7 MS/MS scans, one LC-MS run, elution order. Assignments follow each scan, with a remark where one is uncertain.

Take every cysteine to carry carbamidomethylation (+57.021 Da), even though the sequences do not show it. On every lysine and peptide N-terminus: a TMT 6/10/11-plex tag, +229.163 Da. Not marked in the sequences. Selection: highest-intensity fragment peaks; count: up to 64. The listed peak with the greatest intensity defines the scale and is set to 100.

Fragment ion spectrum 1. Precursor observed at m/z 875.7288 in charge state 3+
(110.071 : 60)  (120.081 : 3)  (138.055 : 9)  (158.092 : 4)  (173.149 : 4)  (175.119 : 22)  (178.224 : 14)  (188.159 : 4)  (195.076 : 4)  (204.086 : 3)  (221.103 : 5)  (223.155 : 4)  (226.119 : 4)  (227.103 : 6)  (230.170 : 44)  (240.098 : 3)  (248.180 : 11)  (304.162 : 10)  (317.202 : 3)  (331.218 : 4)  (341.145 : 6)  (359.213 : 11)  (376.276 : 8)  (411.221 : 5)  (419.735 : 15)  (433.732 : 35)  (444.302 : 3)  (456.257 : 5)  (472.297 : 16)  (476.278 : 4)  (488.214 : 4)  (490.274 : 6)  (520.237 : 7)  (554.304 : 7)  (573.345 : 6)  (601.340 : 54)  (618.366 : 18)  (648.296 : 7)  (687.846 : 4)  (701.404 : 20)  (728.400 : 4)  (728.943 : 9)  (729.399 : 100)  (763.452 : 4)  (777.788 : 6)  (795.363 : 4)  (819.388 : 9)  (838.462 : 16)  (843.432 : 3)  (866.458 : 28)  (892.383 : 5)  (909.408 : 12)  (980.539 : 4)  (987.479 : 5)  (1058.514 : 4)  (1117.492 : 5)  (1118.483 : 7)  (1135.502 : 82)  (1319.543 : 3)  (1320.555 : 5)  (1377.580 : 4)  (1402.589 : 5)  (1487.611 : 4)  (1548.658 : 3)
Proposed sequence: ELEQHIQTS[Phospho]DPENFQSEER, 0.80; else ELEQHIQT[Phospho]SDPENFQSEER, 0.20
Species: Mus musculus
Fragment assignments (top candidate):
| m/z | ion |
|---|---|
| 729.399 | b4 |
| 1135.502 | y9 |
| 110.071 | Imm-H |
| 601.340 | b3 |
| 230.170 | tag ion |
| 433.732 | b5²⁺ |
| 866.458 | b5 |
| 175.119 | y1 |
| 701.404 | a4 |
| 838.462 | a5 |
| 472.297 | b2 |
| 909.408 | y7 |
| 359.213 | b1 |
| 304.162 | y2 |
| 554.304 | b7²⁺ |
| 648.296 | y5 |
| 520.237 | y4 |
| 1118.483 | y9-NH3 |
| 341.145 | int(PEN) |
| 227.103 | int(PE) |
| 490.274 | b6²⁺ |
| 573.345 | a3 |
| 1117.492 | y9-H2O |
| 892.383 | y7-NH3 |
| 1320.555 | y11-H3PO4 isotope |
| 488.214 | int(PENF) |
| 158.092 | y1-NH3 |
| 795.363 | y6 |
| 331.218 | a1 |
| 1548.658 | y13-H3PO4 |
| 444.302 | a2 |
| 120.081 | Imm-F |
| 1319.543 | y11-H3PO4 |

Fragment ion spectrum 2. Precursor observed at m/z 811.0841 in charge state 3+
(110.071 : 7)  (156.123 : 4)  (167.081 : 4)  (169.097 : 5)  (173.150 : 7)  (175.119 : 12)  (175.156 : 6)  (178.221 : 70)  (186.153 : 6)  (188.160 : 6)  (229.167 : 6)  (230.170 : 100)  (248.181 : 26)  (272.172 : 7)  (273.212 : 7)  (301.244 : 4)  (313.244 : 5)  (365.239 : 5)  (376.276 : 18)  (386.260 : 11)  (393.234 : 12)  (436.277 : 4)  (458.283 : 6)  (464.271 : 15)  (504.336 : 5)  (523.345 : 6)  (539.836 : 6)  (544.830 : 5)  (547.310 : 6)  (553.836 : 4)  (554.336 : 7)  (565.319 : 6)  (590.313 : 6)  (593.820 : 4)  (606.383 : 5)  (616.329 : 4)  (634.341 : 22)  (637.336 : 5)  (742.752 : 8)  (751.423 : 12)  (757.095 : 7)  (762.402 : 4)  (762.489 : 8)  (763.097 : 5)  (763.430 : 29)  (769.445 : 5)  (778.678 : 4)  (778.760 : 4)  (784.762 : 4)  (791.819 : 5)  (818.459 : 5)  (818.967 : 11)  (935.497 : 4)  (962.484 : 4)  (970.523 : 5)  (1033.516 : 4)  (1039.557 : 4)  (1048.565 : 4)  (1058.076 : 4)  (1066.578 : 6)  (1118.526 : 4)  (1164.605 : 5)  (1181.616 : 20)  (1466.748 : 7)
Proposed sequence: YATS[Phospho]PKPNNSYM[Oxidation]FK, 0.90; else YATSPKPNNS[Phospho]YM[Oxidation]FK, 0.05
Modified residues: phosphorylation on S4 and oxidation on M12
Theoretical neutral mass: 2430.2263 Da
Species: Mus musculus
Fragment assignments (top candidate):
| m/z | ion |
|---|---|
| 230.170 | tag ion |
| 634.341 | b4-H3PO4 |
| 1181.616 | y8-CH4SO |
| 376.276 | y1 |
| 464.271 | b2 |
| 393.234 | b1 |
| 547.310 | b3-H2O |
| 565.319 | b3 |
| 523.345 | y2 |
| 769.445 | y4-CH4SO |
| 544.830 | b6-H3PO4²⁺ |
| 606.383 | y3-CH4SO |
| 365.239 | a1 |
| 970.523 | y6-CH4SO |
| 436.277 | a2 |
| 593.820 | b6²⁺ |
| 935.497 | y12-H3PO4²⁺ |

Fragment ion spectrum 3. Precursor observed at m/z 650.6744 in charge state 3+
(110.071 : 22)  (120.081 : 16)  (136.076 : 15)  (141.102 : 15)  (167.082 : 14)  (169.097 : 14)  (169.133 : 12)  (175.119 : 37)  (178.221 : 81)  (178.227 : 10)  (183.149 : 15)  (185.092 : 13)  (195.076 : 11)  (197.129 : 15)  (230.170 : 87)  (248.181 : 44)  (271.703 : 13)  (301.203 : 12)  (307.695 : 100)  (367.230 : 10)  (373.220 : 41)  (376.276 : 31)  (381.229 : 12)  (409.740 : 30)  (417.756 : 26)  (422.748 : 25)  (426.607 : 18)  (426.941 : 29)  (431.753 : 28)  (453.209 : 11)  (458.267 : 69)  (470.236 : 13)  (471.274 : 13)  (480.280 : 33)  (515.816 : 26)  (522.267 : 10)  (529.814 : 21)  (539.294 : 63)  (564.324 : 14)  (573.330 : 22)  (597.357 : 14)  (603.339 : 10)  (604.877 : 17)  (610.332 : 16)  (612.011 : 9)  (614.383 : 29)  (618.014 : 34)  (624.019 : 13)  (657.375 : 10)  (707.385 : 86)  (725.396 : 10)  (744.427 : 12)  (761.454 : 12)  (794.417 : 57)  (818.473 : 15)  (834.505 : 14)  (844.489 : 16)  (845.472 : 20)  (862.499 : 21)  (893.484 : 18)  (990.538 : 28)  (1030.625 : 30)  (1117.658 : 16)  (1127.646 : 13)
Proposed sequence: RIDFTPVSPAPS[Phospho]PTR, 0.99
Modified residues: phosphorylation on S12
Theoretical neutral mass: 1948.9975 Da
Species: Mus musculus
Fragment assignments:
| m/z | ion |
|---|---|
| 307.695 | b3²⁺ |
| 230.170 | tag ion |
| 707.385 | y7-H3PO4 |
| 539.294 | y5-H3PO4 |
| 794.417 | y8-H3PO4 |
| 373.220 | y3 |
| 175.119 | y1 |
| 618.014 | precursor-H3PO4³⁺ |
| 480.280 | b6²⁺ |
| 614.383 | b3 |
| 990.538 | y10-H3PO4 |
| 431.753 | b5²⁺ |
| 422.748 | b5-H2O²⁺ |
| 573.330 | b8²⁺ |
| 529.814 | b7²⁺ |
| 862.499 | b5 |
| 845.472 | b5-NH3 |
| 893.484 | y9-H3PO4 |
| 120.081 | Imm-F |
| 844.489 | b5-H2O |
| 610.332 | y6-H3PO4 |
| 141.102 | int(PA-CO) |
| 197.129 | int(PV) |
| 169.097 | int(PA) |
| 597.357 | b3-NH3 |
| 167.082 | int(SP-H2O) |
| 834.505 | a5 |
| 564.324 | b8-H2O²⁺ |
| 471.274 | b6-H2O²⁺ |
| 185.092 | int(SP) |
| 1127.646 | b8-H2O |
| 169.133 | int(PV-CO) |
| 744.427 | b4-NH3 |
| 381.229 | b4²⁺ |
| 761.454 | b4 |
| 657.375 | b10²⁺ |

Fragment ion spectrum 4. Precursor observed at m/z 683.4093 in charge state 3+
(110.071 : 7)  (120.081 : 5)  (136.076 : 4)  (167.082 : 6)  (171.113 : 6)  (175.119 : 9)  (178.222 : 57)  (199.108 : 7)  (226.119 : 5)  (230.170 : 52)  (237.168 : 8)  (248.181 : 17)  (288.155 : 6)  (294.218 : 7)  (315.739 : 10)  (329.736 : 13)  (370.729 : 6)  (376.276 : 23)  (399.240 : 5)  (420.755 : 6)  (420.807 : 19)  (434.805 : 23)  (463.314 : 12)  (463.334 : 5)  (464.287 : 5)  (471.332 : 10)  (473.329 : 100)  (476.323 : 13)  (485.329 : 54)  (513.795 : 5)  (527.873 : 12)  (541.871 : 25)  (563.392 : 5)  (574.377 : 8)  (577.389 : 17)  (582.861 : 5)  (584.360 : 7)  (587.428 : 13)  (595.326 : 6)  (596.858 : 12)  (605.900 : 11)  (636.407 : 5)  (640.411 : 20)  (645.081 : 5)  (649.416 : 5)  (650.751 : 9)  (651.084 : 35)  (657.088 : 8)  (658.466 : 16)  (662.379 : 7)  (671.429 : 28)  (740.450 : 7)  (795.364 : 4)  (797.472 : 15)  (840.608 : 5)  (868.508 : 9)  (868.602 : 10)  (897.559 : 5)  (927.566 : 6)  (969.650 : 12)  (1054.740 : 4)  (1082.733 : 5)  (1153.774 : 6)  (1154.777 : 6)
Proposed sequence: KAPLTLAGS[Phospho]PTPK, 0.99
Modified residues: phosphorylation on S9
Theoretical neutral mass: 2047.2051 Da
Species: Mus musculus
Fragment assignments:
| m/z | ion |
|---|---|
| 473.329 | y2 |
| 485.329 | b5²⁺ |
| 230.170 | tag ion |
| 671.429 | y4 |
| 541.871 | b6²⁺ |
| 376.276 | y1 |
| 434.805 | b4²⁺ |
| 640.411 | b9-H3PO4²⁺ |
| 577.389 | b7²⁺ |
| 658.466 | b2 |
| 797.472 | y6-H3PO4 |
| 329.736 | b2²⁺ |
| 476.323 | b5-H2O²⁺ |
| 587.428 | b1 |
| 969.650 | b5 |
| 605.900 | b8²⁺ |
| 868.602 | b4 |
| 650.751 | precursor-H3PO4³⁺ |
| 868.508 | y7-H3PO4 |
| 574.377 | y3 |
| 237.168 | y2²⁺ |
| 740.450 | y5-H3PO4 |
| 294.218 | b1²⁺ |
| 199.108 | int(PT) |
| 1154.777 | b7 isotope |
| 171.113 | int(PT-CO) |
| 370.729 | y5-H3PO4²⁺ |
| 1153.774 | b7 |
| 1082.733 | b6 |
| 840.608 | a4 |
| 399.240 | y6-H3PO4²⁺ |
| 1054.740 | a6 |

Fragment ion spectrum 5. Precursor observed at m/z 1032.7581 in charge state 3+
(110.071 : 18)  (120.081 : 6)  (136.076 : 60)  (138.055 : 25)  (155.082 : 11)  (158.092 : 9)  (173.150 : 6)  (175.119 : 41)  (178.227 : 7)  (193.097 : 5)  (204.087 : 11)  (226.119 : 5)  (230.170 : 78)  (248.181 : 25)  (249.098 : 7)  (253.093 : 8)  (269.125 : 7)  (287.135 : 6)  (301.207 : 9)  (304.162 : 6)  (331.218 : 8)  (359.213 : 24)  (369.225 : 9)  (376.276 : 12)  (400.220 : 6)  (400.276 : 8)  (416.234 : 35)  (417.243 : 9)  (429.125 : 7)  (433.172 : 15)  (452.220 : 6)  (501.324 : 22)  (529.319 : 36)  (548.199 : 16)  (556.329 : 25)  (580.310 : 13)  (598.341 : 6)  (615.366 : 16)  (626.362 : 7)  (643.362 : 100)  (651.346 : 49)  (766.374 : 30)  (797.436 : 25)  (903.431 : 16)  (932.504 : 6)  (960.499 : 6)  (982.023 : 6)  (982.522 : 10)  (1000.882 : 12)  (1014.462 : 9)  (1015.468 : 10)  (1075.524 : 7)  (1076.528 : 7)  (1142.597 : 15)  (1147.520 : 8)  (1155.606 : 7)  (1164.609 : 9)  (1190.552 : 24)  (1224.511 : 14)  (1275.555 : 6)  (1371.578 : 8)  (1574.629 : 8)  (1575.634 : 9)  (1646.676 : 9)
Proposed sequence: EGINPGYDDYADS[Phospho]DEDQHDAYLER, 0.70; else EGINPGYDDY[Phospho]ADSDEDQHDAYLER, 0.30
Species: Mus musculus
Fragment assignments (top candidate):
| m/z | ion |
|---|---|
| 643.362 | b4 |
| 230.170 | tag ion |
| 136.076 | Imm-Y |
| 651.346 | y5 |
| 175.119 | y1 |
| 529.319 | b3 |
| 416.234 | b2 |
| 766.374 | y6 |
| 797.436 | b6 |
| 1190.552 | b9 |
| 359.213 | b1 |
| 501.324 | a3 |
| 110.071 | Imm-H |
| 615.366 | a4 |
| 548.199 | int(PGYDD) |
| 903.431 | y7 |
| 433.172 | int(PGYD) |
| 580.310 | y4 |
| 155.082 | int(PG) |
| 1015.468 | y8-NH3 isotope |
| 417.243 | y3 |
| 1575.634 | y13-H3PO4 isotope |
| 1014.462 | y8-NH3 |
| 158.092 | y1-NH3 |
| 331.218 | a1 |
| 253.093 | int(HD) |
| 1574.629 | y13-H3PO4 |
| 1076.528 | b8 isotope |
| 1075.524 | b8 |
| 269.125 | int(NPG) |
| 287.135 | y2-NH3 |
| 304.162 | y2 |
| 932.504 | a7 |
| 452.220 | y7²⁺ |
| 400.220 | y3-NH3 |
| 1275.555 | y10 |
| 960.499 | b7 |

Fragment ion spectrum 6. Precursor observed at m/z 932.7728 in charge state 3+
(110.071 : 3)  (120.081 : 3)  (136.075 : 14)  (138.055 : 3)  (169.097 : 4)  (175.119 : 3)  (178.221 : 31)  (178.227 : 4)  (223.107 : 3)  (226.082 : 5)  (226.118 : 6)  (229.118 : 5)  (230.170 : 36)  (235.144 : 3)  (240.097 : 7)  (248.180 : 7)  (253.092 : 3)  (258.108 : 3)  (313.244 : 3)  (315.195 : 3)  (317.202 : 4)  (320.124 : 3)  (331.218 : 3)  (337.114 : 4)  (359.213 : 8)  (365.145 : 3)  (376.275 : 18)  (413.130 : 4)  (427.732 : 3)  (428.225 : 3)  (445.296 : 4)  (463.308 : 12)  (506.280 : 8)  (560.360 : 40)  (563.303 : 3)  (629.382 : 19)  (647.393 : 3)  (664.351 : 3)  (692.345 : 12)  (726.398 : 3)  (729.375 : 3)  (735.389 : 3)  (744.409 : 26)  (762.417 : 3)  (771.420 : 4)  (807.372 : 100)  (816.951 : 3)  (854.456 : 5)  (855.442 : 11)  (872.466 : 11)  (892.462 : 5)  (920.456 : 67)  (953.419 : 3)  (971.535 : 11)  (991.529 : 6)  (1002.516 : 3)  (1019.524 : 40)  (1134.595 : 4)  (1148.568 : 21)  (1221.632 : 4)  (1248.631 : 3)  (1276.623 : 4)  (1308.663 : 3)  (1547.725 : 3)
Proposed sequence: EFGEDLVEQNSSYVQDS[Phospho]PSK, 0.99
Modified residues: phosphorylation on S17
Theoretical neutral mass: 2795.2944 Da
Species: Mus musculus
Fragment assignments:
| m/z | ion |
|---|---|
| 807.372 | b5 |
| 920.456 | b6 |
| 560.360 | y3 |
| 1019.524 | b7 |
| 230.170 | tag ion |
| 744.409 | y5-H3PO4 |
| 1148.568 | b8 |
| 629.382 | y4-H3PO4 |
| 376.275 | y1 |
| 136.075 | Imm-Y |
| 463.308 | y2 |
| 692.345 | b4 |
| 971.535 | y7-H3PO4 |
| 872.466 | y6-H3PO4 |
| 359.213 | b1 |
| 506.280 | b2 |
| 240.097 | int(EQ-H2O) |
| 991.529 | a7 |
| 892.462 | a6 |
| 229.118 | int(DL) |
| 1276.623 | b9 |
| 1221.632 | y9-H3PO4 |
| 1134.595 | y8-H3PO4 |
| 445.296 | y2-H2O |
| 953.419 | y6-NH3 |
| 563.303 | b3 |
| 1308.663 | y10-H3PO4 |
| 120.081 | Imm-F |
| 664.351 | a4 |
| 315.195 | y4-H3PO4²⁺ |
| 258.108 | int(EQ) |
| 331.218 | a1 |
| 1248.631 | a9 |

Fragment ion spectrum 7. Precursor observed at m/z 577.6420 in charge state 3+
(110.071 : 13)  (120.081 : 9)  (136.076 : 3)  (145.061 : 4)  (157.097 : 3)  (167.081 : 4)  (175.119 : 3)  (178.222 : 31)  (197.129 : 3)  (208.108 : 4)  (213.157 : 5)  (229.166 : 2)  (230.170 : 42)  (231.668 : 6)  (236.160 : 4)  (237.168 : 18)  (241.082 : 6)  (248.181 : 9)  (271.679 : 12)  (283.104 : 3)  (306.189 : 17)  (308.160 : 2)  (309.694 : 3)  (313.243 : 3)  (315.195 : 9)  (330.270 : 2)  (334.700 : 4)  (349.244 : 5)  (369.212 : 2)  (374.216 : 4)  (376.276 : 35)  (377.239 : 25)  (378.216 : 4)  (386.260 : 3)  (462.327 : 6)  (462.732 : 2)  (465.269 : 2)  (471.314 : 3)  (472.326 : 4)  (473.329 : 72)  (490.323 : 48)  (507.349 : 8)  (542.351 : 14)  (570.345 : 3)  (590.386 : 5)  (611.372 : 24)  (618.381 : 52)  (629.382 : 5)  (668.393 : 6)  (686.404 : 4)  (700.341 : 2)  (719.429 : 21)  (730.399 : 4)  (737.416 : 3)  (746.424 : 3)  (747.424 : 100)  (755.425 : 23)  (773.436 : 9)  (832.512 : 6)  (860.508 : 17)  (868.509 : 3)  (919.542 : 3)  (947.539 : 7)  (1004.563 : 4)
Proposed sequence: FIQELSGSS[Phospho]PK, 0.99
Modified residues: phosphorylation on S9
Theoretical neutral mass: 1729.9057 Da
Species: Mus musculus
Fragment assignments:
| m/z | ion |
|---|---|
| 747.424 | b4 |
| 473.329 | y2 |
| 618.381 | b3 |
| 490.323 | b2 |
| 230.170 | tag ion |
| 376.276 | y1 |
| 377.239 | b1 |
| 719.429 | a4 |
| 237.168 | y2²⁺ |
| 860.508 | b5 |
| 542.351 | y3-H3PO4 |
| 271.679 | y3-H3PO4²⁺ |
| 773.436 | y6-H3PO4 |
| 120.081 | Imm-F |
| 315.195 | y4-H3PO4²⁺ |
| 947.539 | b6 |
| 462.327 | a2 |
| 832.512 | a5 |
| 629.382 | y4-H3PO4 |
| 590.386 | a3 |
| 349.244 | a1 |
| 145.061 | int(SG) |
| 730.399 | b4-NH3 |
| 1004.563 | b7 |
| 686.404 | y5-H3PO4 |
| 919.542 | a6 |

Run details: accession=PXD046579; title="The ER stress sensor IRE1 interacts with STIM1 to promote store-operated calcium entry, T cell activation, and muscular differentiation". Sample: Mus musculus. Phosphoproteomic comparison of IRE1 knockout mouse embryonic fibroblasts with knockout cells re-expressing HA-tagged IRE1, grown in 25 mM glucose medium. Biological replicates of both genotypes were TMT-labelled, pooled and analysed in a single multiplexed run after phosphopeptide enrichment. The protease here was trypsin. Peptides were fragmented with HCD and the spectra were recorded on Orbitrap Fusion Lumos.